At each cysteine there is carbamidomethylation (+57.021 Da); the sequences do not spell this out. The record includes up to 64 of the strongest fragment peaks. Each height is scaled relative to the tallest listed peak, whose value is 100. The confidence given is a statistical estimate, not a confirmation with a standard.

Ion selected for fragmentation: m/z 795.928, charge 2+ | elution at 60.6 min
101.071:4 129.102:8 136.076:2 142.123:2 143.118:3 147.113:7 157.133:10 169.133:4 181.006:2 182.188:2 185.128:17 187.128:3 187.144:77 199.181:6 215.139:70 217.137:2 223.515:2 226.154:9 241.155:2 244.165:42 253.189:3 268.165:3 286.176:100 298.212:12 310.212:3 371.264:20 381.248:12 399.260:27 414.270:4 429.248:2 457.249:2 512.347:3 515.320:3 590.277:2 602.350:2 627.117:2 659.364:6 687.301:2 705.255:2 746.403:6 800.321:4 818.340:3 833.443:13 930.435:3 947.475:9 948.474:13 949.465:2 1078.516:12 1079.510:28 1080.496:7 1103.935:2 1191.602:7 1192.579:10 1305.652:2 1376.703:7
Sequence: TIALIMN(+0.98)SSGSTGLPK, good, 95%
Formula: C68H119N17O24S
Theoretical neutral mass: 1589.8335 Da
Observed mass: 1589.841 Da
Peak identities:
101.071 4 ?
129.102 8 y1-H2O
136.076 2 ?
142.123 2 ?
143.118 3 ?
147.113 7 y1
157.133 10 int(IA-CO)
169.133 4 ?
181.006 2 ?
182.188 2 ?
185.128 17 int(IA)
187.128 3 ?
187.144 77 a2
199.181 6 ?
215.139 70 b2
217.137 2 ?
223.515 2 ?
226.154 9 y2-H2O
241.155 2 ?
244.165 42 y2
253.189 3 ?
268.165 3 b3-H2O
286.176 100 b3
298.212 12 int(IAL)
310.212 3 ?
371.264 20 a4
381.248 12 b4-H2O
399.260 27 b4
414.270 4 y4
429.248 2 ?
457.249 2 ?
512.347 3 b5
515.320 3 y5
590.277 2 ?
602.350 2 y6
627.117 2 ?
659.364 6 y7
687.301 2 ?
705.255 2 ?
746.403 6 y8
800.321 4 ?
818.340 3 ?
833.443 13 y9
930.435 3 ?
947.475 9 ?
948.474 13 y10
949.465 2 ?
1078.516 12 ?
1079.510 28 y11
1080.496 7 ?
1103.935 2 ?
1191.602 7 ?
1192.579 10 y12
1305.652 2 y13
1376.703 7 y14

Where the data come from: The protease used was trypsin. Acquired on Q Exactive with HCD.